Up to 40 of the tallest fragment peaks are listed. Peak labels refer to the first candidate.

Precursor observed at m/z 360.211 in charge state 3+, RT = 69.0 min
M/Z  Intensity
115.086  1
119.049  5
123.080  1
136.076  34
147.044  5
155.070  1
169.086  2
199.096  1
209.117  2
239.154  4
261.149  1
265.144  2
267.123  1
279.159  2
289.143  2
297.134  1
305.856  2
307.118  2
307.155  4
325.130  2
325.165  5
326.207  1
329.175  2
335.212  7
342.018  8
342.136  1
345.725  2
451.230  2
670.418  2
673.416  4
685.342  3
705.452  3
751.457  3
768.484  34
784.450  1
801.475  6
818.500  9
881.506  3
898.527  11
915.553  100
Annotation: {"915.553": "y(7)", "136.076": "imm Y", "898.527": "y(7)-NH3", "818.500": "y(6)", "801.475": "y(6)-NH3", "673.416": "y(5)-NH3", "305.856": "y(7)+++", "345.725": "y(5)++"}
Candidate: YPQLRRVF, very likely, 90%
Modified residues: none
Formula: C51H79N15O11
Monoisotopic mass: 1077.6083 Da
Explained intensity: 60%
Bonds covered: 3 of 7
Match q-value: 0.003
Protein match: Annexin A1 (ANXA1, P04083)
Location: 230-237
Species: Homo sapiens
Measured neutral mass: 1077.611 Da

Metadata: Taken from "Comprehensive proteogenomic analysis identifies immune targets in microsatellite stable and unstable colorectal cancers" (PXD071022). The sample was sourced from Homo sapiens. Conditions of this sample: material: primary tumor tissue (colon); clinical group: colorectal signet ring cell carcinoma; extract: HLA class I peptides (W6/32 immunoprecipitation). Data were acquired on peptides that had not been treated with a protease. Note that the instrument was Orbitrap Ascend.